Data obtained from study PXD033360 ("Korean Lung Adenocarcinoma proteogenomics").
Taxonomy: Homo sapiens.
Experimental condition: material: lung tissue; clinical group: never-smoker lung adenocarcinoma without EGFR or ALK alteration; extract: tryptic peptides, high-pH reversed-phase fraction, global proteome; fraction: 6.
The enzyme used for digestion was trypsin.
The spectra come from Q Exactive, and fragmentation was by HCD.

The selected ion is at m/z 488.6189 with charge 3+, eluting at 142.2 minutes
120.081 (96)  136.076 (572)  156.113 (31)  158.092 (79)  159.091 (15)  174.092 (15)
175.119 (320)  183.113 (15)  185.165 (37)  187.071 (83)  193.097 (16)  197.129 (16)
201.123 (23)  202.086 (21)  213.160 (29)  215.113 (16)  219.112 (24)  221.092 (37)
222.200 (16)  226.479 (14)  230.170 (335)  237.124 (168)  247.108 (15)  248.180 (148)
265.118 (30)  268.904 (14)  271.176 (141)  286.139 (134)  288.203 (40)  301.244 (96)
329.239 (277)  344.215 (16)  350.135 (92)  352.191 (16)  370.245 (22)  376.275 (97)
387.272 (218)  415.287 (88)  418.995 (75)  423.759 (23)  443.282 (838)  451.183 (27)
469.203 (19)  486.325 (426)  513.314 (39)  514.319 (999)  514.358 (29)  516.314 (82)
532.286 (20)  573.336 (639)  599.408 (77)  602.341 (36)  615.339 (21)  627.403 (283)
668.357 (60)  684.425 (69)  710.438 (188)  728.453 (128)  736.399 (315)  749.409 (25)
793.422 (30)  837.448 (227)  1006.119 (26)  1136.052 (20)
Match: (tmt)-VNALTYGEVLR (confidence 99%)
Modifications: a TMT 6/10/11-plex tag on the N-terminus; Calculated monoisotopic mass: 1462.8347 Da; Precursor mass error: +0.1 ppm; Explained intensity: 87%; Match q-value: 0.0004; From protein: Engulfment and cell motility protein 3 (ELMO3, Q96BJ8); Organism: Homo sapiens; Measured neutral mass: 1462.835 Da
Marked peaks: 136.076 = imm(Y); 158.092 = y(1)-NH3; 175.119 = y(1); 185.165 = int(VL-CO); 187.071 = int(GE); 193.097 = int(YG-CO); 213.160 = int(VL); 221.092 = int(YG); 230.170 = tag ion; 237.124 = int(TY-CO); 247.108 = int(TY-H2O); 265.118 = int(TY); 271.176 = y(2)-NH3; 286.139 = int(GEV); 288.203 = y(2); 301.244 = a(1); 329.239 = b(1); 350.135 = int(YGE); 370.245 = y(3)-NH3; 387.272 = y(3); 415.287 = a(2); 443.282 = b(2); 451.183 = int(TYGE); 486.325 = a(3); 514.319 = b(3); 516.314 = y(4); 573.336 = y(5); 599.408 = a(4); 627.403 = b(4); 710.438 = b(5)-H2O; 728.453 = b(5); 736.399 = y(6); 837.448 = y(7)